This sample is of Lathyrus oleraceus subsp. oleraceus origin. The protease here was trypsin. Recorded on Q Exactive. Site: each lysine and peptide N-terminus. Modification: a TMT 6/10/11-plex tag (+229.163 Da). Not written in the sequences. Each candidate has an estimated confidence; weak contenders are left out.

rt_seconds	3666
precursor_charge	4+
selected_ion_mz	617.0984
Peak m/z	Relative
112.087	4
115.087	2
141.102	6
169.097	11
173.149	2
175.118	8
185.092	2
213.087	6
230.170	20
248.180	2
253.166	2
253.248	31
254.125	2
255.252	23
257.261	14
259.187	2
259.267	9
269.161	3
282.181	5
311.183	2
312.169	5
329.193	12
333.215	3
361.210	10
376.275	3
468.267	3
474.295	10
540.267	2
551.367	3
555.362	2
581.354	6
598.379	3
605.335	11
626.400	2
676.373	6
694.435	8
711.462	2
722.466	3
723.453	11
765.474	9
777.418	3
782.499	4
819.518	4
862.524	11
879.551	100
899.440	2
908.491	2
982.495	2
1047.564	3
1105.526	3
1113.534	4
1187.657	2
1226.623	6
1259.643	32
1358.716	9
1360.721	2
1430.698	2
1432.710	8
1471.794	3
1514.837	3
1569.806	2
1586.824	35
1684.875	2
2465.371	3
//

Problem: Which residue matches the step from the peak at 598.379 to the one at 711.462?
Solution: Here the gap is 113.083, a match for leucine or isoleucine (L/I) with its residue mass of 113.084.

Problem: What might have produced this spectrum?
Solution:
#1 MIMATNRPDVLDPALLRPGR: confident, 99%

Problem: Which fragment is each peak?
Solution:
mz,ion
175.118,y1
329.193,y3
598.379,y5
711.462,y6
782.499,y7
879.551,y8
361.210,b1
474.295,b2
605.335,b3
676.373,b4
777.418,b5
1047.564,b7
1259.643,b9
1358.716,b10
1471.794,b11
1586.824,b12
311.183,y3-H2O
312.169,y3-NH3
468.267,y4-NH3
581.354,y5-NH3
694.435,y6-NH3
765.474,y7-NH3
862.524,y8-NH3
1569.806,b12-NH3
333.215,a1
2465.371,prec
141.102,int. PA-CO
169.097,int. PA
185.092,int. PD-CO
213.087,int. PD
282.181,int. PAL
540.267,int. PDVLD
551.367,int. PALLR
112.087,imm. R-NH3
230.170,intact tag

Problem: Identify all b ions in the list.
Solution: b1, b2, b3, b4, b5, b7, b9, b10, b11 and b12.

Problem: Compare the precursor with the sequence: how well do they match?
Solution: theoretical_mz=617.0975; error=+1.4 ppm.